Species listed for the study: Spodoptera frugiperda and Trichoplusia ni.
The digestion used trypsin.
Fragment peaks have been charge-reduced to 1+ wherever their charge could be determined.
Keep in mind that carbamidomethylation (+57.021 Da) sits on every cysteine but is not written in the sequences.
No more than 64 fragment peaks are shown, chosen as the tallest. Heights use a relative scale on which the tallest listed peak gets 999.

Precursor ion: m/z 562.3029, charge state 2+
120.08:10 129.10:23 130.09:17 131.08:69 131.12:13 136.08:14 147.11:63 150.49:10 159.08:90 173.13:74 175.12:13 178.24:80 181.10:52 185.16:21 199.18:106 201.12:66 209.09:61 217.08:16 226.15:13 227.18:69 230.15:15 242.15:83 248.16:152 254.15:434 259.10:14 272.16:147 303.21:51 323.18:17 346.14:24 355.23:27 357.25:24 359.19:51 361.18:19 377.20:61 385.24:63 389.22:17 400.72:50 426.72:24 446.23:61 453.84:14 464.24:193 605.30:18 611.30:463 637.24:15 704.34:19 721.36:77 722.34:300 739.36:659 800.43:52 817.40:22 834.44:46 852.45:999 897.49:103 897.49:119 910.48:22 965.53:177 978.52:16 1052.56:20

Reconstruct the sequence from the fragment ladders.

From precursor m/z 562.3029 and charge 2+, the neutral mass comes to 1122.591 Da.

In the y series, reading runs from the C-terminus and begins at water plus a proton (19.018):
y1 147.11: +128.09 = K
y2 248.16: +101.05 = T
y3 377.20: +129.04 = E
y4 464.24: +87.04 = S
y5 611.30: +147.06 = F
y6 739.36: +128.06 = Q
y7 852.45: +113.09 = L/I
y8 965.53: +113.08 = L/I
y9 1052.56: +87.03 = S
Delta mass, final y ion to intact peptide (MH+): 71.04 = A

From a start of one proton (1.007), the b ions read from the N-terminal end:
b2 159.08: +158.07 = a gap consistent with A + S, or G + T
b3 272.16: +113.08 = L/I
b4 385.24: +113.08 = L/I

The match is ASILQFSETK (calculated mass 1122.592 Da). These steps cannot tell L from I.

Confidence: 99%
Peak identities:
y7 852.45
y6 739.36
y5 611.30
b3-H2O 254.15
y6-NH3 722.34
y4 464.24
y8 965.53
y2 248.16
b3 272.16
internal IL-CO 199.18
b2 159.08
internal LQ 242.15
y6-H2O 721.36
internal SI-CO 173.13
internal IL 227.18
a2 131.08
internal SI 201.12
y1 147.11
b4 385.24
y3 377.20
y4-H2O 446.23
y3-H2O 359.19
y7-H2O 834.44
internal ILQ 355.23
a4 357.25
y7++ 426.72
y1-H2O 129.10
y9 1052.56
y6-H2O++ 361.18
y1-NH3 130.09
internal LQF 389.22
internal SE 217.08
y2-H2O 230.15
Imm-F 120.08